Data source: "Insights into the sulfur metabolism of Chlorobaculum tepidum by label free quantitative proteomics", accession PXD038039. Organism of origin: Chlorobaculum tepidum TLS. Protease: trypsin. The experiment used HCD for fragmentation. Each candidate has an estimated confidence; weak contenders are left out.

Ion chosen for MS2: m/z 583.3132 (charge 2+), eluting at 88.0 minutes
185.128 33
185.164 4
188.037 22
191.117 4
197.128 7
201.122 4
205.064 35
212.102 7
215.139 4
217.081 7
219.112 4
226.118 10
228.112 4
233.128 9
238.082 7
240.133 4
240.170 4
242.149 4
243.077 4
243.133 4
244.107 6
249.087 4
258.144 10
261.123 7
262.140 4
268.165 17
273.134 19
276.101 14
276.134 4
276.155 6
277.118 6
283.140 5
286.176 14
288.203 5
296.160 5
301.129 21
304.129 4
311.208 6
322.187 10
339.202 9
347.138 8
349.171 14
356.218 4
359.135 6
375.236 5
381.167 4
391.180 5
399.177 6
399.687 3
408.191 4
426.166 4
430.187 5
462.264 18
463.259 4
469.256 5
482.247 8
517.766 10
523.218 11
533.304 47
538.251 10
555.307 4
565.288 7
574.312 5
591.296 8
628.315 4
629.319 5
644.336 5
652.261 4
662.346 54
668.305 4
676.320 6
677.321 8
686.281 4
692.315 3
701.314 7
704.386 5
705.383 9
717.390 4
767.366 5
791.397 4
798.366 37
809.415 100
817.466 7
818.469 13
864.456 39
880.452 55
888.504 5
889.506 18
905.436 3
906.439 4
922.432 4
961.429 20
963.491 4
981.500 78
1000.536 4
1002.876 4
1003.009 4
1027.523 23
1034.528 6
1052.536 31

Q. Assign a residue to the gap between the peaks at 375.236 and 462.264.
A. gap=87.028; residue=serine (S); residue mass=87.032

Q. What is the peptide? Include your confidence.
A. {"IATAFEASSIR": "99%"}

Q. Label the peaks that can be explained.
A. 185.13 [b2], 191.12 [internal-AF-CO], 201.12 [internal-SI], 219.11 [internal-AF], 268.17 [b3-H2O], 277.12 [internal-FE], 286.18 [b3], 288.20 [y2], 339.20 [b4-H2O], 375.24 [y3], 462.26 [y4], 482.25 [y9-H2O 2+], 517.77 [y10-H2O 2+], 533.30 [y5], 574.31 [p-H2O 2+], 644.34 [y6-H2O], 662.35 [y6], 791.40 [b8], 809.42 [y7], 880.45 [y8], 963.49 [y9-H2O], 981.50 [y9], 1034.53 [y10-H2O], 1052.54 [y10]
Further peaks fit a co-eluting peptide: M(ox)QALIEISDK (2+, m/z 582.30): 262.14 [y2], 276.10 [b2], 347.14 [b3], 349.17 [y3], 591.30 [y5], 704.39 [y6], 817.47 [y7], 888.50 [y8]